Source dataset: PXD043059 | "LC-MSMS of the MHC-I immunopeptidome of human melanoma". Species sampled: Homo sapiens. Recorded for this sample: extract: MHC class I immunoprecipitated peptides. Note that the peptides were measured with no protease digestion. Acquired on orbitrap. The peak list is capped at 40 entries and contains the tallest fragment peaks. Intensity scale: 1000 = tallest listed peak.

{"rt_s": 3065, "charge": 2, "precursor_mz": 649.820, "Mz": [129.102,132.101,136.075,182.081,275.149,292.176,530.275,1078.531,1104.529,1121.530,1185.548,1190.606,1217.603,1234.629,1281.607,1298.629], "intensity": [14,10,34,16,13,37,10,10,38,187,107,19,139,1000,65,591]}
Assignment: RYM[Oxidation]QWRETI (about even)
Annotation:
132.101  y(1)
136.075  Imm-Y
292.176  a(2)
1078.531  y(8)-CH4SO
1298.629  precursor